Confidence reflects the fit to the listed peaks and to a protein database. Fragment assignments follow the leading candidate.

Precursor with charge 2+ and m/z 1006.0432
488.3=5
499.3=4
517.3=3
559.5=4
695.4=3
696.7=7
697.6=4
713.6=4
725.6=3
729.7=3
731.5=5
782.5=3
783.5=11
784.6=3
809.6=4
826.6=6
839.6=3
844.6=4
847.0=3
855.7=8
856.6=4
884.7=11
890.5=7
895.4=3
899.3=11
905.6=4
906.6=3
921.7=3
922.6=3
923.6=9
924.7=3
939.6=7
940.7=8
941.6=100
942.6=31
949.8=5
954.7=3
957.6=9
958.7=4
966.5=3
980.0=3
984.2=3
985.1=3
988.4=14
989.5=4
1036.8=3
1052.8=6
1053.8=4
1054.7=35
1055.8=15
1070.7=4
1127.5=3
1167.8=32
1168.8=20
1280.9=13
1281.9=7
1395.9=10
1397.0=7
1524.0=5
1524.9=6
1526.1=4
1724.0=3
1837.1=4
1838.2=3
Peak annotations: {"488.3": "y4", "559.5": "y5 +A", "696.7": "y6 +H", "783.5": "y7 +S", "884.7": "y8 +T", "941.6": "y9 +G", "1054.7": "y10 +I", "1167.8": "y11 +L", "1280.9": "y12 +I", "1395.9": "y13 +D", "1524.9": "y14 +E", "855.7": "y16++ +GQ", "899.3": "y17++ +S", "949.8": "y18++ +T", "731.5": "b7", "844.6": "b8 +I", "957.6": "b9 +L", "1070.7": "b10 +I", "1524.0": "b15", "1724.0": "b17 +SL", "1837.1": "b18 +I", "923.6": "y9-H2O", "1036.8": "y10-H2O", "826.6": "b8-H2O", "939.6": "b9-H2O", "1052.8": "b10-H2O", "940.7": "y18-H2O++ or b9-NH3", "697.6": "y6 M+1", "784.6": "y7 M+1", "924.7": "y9-H2O M+1", "942.6": "y9 M+1", "958.7": "b9 M+1", "1053.8": "b10-H2O M+1", "1055.8": "y10 M+1", "1168.8": "y11 M+1", "1281.9": "y12 M+1", "1397.0": "y13 M+1", "1526.1": "y14 M+1", "1838.2": "b18 M+1"}
ID: LTSGQEDILIGTSHASLIR - 0.99
Mods: none
Formula: C86H147N25O30
Intensity explained: 82%
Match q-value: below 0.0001
Observed mass: 2010.072 Da
Residues the ladder does not order: G4-Q5, S16-L17

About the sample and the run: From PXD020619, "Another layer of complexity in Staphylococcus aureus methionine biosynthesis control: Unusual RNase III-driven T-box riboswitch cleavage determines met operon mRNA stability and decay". The sample was sourced from Staphylococcus aureus subsp. aureus str. Newman. The protein sample was treated with trypsin for digestion. The peptide ions were fragmented by CID. Expect fragment mass errors of up to 0.5 m/z.